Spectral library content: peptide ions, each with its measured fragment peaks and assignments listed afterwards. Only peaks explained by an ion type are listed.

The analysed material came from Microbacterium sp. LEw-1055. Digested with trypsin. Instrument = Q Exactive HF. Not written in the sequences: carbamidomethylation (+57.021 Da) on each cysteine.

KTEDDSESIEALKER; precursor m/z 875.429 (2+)
Mz: 175.119; rel: 999; assignment: y1
Mz: 212.139; rel: 260; assignment: b2-H2O
Mz: 432.256; rel: 306; assignment: y3
Mz: 474.219; rel: 264; assignment: b4
Mz: 616.378; rel: 380; assignment: y5
Mz: 745.427; rel: 357; assignment: y6
Mz: 945.531; rel: 776; assignment: y8
Mz: 1161.612; rel: 992; assignment: y10
Mz: 1276.635; rel: 469; assignment: y11
Mz: 1391.669; rel: 323; assignment: y12
Mz: 1520.713; rel: 474; assignment: y13
Mz: 1621.755; rel: 340; assignment: y14
Confidence in the match: almost certain, 99%

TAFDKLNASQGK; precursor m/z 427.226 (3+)
Mz: 101.071; rel: 380; assignment: Imm-Q
Mz: 120.081; rel: 665; assignment: Imm-F
Mz: 129.102; rel: 941; assignment: y1-H2O
Mz: 130.087; rel: 116; assignment: y1-NH3
Mz: 145.097; rel: 999; assignment: a2
Mz: 147.113; rel: 155; assignment: y1
Mz: 155.082; rel: 136; assignment: b2-H2O
Mz: 173.092; rel: 347; assignment: b2
Mz: 204.134; rel: 136; assignment: y2
Mz: 244.129; rel: 47; assignment: int. DK
Mz: 315.164; rel: 51; assignment: y3-NH3
Mz: 419.222; rel: 53; assignment: y4
Mz: 604.304; rel: 158; assignment: y6
Mz: 717.390; rel: 67; assignment: y7
Confidence in the match: almost certain, 99%

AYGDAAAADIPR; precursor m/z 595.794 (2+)
Mz: 86.097; rel: 783; assignment: Imm-L/I
Mz: 136.076; rel: 999; assignment: Imm-Y
Mz: 158.093; rel: 72; assignment: y1-NH3
Mz: 175.119; rel: 226; assignment: y1
Mz: 207.112; rel: 608; assignment: a2
Mz: 235.106; rel: 97; assignment: b2
Mz: 255.143; rel: 83; assignment: y2-NH3
Mz: 272.171; rel: 54; assignment: y2
Mz: 385.256; rel: 218; assignment: y3
Mz: 571.323; rel: 69; assignment: y5
Mz: 642.358; rel: 86; assignment: y6
Mz: 784.428; rel: 106; assignment: y8
Mz: 956.487; rel: 93; assignment: y10
Confidence in the match: almost certain, 99%

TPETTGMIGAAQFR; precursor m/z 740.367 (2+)
Mz: 102.055; rel: 279; assignment: Imm-E
Mz: 104.052; rel: 43; assignment: Imm-M
Mz: 171.113; rel: 819; assignment: a2
Mz: 175.120; rel: 366; assignment: y1
Mz: 181.097; rel: 57; assignment: b2-H2O
Mz: 199.108; rel: 999; assignment: b2
Mz: 200.104; rel: 76; assignment: int. AQ
Mz: 227.102; rel: 677; assignment: int. PE
Mz: 231.098; rel: 66; assignment: int. ET
Mz: 305.161; rel: 94; assignment: y2-NH3
Mz: 310.139; rel: 610; assignment: b3-H2O
Mz: 328.150; rel: 566; assignment: b3
Mz: 411.187; rel: 256; assignment: b4-H2O
Mz: 429.196; rel: 83; assignment: b4
Mz: 512.234; rel: 52; assignment: b5-H2O
Mz: 521.280; rel: 89; assignment: y4
Mz: 592.317; rel: 70; assignment: y5
Mz: 632.313; rel: 60; assignment: y6-NH3
Mz: 649.342; rel: 959; assignment: y6
Mz: 762.427; rel: 566; assignment: y7
Mz: 893.460; rel: 294; assignment: y8
Mz: 950.489; rel: 683; assignment: y9
Mz: 1051.535; rel: 637; assignment: y10
Mz: 1135.566; rel: 59; assignment: y11-NH3
Mz: 1152.591; rel: 581; assignment: y11
Mz: 1281.618; rel: 319; assignment: y12
Confidence in the match: almost certain, 99%

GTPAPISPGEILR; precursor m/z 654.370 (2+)
Mz: 112.087; rel: 35; assignment: Imm-R-NH3
Mz: 131.081; rel: 46; assignment: a2
Mz: 141.102; rel: 579; assignment: int. PA-CO
Mz: 155.082; rel: 67; assignment: int. PG
Mz: 159.077; rel: 47; assignment: b2
Mz: 169.097; rel: 517; assignment: int. PA
Mz: 175.119; rel: 314; assignment: y1
Mz: 183.149; rel: 873; assignment: int. PI-CO
Mz: 201.123; rel: 40; assignment: int. IS
Mz: 211.144; rel: 360; assignment: int. PI
Mz: 238.118; rel: 387; assignment: b3-H2O
Mz: 256.128; rel: 72; assignment: b3
Mz: 298.176; rel: 208; assignment: int. PIS
Mz: 299.171; rel: 49; assignment: a4
Mz: 327.168; rel: 70; assignment: b4
Mz: 684.406; rel: 455; assignment: y6
Mz: 771.437; rel: 644; assignment: y7
Mz: 884.518; rel: 185; assignment: y8
Mz: 981.572; rel: 999; assignment: y9
Mz: 1052.607; rel: 63; assignment: y10
Confidence in the match: almost certain, 99%